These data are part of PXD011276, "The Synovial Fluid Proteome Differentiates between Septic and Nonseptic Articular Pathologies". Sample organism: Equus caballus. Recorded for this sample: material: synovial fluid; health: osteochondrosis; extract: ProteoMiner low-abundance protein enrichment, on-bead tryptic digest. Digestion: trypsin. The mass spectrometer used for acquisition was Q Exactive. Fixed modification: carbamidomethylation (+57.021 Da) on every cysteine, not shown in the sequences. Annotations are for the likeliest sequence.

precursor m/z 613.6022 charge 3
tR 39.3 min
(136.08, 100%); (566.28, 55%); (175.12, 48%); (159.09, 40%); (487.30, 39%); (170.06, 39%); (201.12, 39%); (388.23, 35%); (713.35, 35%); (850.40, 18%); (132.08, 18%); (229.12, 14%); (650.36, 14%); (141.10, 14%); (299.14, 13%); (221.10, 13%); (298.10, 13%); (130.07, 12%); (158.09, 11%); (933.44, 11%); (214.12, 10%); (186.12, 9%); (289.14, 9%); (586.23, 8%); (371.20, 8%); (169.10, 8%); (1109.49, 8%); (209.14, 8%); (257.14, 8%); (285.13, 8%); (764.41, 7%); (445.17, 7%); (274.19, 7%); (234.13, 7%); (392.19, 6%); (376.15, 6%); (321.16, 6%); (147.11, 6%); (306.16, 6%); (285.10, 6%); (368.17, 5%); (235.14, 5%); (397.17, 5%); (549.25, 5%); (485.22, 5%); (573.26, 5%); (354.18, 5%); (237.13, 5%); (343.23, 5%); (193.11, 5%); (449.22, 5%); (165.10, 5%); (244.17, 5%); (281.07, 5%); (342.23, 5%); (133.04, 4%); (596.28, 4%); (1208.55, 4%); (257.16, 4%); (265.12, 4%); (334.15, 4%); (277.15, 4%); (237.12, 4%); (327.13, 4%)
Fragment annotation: 175.12 is y1 +R | 274.19 is y2 +V | 388.23 is y3 +N | 487.30 is y4 +V | 650.36 is y5 +Y | 764.41 is y6 +N | 1109.49 is y9 +DDD | 1208.55 is y10 +V | 334.15 is b2 +WF | 158.09 is y1-NH3 | 257.16 is y2-NH3 | 371.20 is y3-NH3 | 306.16 is a2 | 186.12 is internal VN-CO | 209.14 is internal HV-CO | 214.12 is internal VN | 237.13 is internal HV | 298.10 is internal CH | 397.17 is internal CHV | 445.17 is internal FCH | 133.04 is Imm-C(cam) | 136.08 is Imm-Y | 159.09 is Imm-W
Leading candidate: WFCHVDDDNYVNVR 99%
Elemental formula: C81H111N23O25S
Monoisotopic mass: 1837.7842 Da
Precursor error: +0.3 ppm
Explained intensity: 47%
Bond coverage: 9 of 13
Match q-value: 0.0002
Measured neutral mass: 1837.785 Da
Order not fixed by the main ion series: W1-F2, C3-H4